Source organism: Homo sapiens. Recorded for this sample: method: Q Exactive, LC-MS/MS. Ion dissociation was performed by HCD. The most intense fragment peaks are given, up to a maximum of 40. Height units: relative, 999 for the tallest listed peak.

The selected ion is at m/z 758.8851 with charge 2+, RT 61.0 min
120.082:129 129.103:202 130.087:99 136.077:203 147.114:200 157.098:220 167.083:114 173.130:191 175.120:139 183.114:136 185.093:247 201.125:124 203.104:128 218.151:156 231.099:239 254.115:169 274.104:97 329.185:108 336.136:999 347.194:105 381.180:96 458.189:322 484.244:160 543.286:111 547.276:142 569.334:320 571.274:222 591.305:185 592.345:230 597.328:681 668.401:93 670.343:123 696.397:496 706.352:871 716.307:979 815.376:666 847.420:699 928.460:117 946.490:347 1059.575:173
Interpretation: PSSGQ[+0.9840]LVSGGVAEEAK [99%]
Mods: deamidation on Q5 | Calculated mass: 1515.7417 Da | Share of listed intensity explained: 35% | Neutral mass: 1515.756 Da | Order not shown by the fragments: P1-S2, S3-Q5, S8-V11, A12-E13
Identified fragments:
  129.103 y1-H2O
  130.087 y1-NH3
  147.114 y1
  157.098 a2
  167.083 b2-H2O
  185.093 b2
  201.125 y2-NH3
  218.151 y2
  254.115 b3-H2O
  274.104 internal-SGQ[+0.9840]
  329.185 y3-H2O
  347.194 y3
  458.189 b5
  547.276 y5
  571.274 b6
  670.343 b7
  847.420 y9
  946.490 y10
  1059.575 y11